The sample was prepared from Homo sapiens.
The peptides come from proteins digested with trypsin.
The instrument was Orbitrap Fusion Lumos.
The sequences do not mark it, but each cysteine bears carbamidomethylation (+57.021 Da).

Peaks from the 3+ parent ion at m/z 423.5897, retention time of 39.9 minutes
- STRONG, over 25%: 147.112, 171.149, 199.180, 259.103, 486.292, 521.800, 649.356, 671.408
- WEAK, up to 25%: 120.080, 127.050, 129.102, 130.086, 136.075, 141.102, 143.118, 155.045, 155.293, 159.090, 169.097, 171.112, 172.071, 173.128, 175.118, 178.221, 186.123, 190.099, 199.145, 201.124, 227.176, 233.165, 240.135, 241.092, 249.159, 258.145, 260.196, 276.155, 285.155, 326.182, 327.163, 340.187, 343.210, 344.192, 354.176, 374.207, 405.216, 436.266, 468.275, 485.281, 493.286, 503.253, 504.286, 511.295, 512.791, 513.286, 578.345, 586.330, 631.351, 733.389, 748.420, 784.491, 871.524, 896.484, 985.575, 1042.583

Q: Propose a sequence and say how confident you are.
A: LIGNSLGKPLEK
Posterior probability: 99%
Alternative assignments: none in contention

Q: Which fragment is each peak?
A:
y1-H2O	129.102
y1-NH3	130.086
int IG-CO	143.118
y1	147.112
int IG	171.112
int GN	172.071
int SL-CO	173.128
int GK	186.123
a2	199.180
int SL	201.124
b2	227.176
int GNS-H2O	241.092
y2-H2O	258.145
int GNS	259.103
y2	276.155
int IGN	285.155
int PLE	340.187
y8(2+)	436.266
y4-H2O	468.275
b5	485.281
y4	486.292
y9(2+)	493.286
y10-H2O(2+)	512.791
y10-NH3(2+)	513.286
y10(2+)	521.800
y11(2+)	578.345
y6	671.408
y7	784.491
y8	871.524
y9	985.575
y10	1042.583

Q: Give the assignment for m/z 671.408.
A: The identity of the m/z 671.408 peak is y6: the last 6 residues (GKPLEK), charge 1+.

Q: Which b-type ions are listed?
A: b2 and b5.

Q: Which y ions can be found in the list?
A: y1, y2, y4, y6, y7, y8, y9, y10 and y11.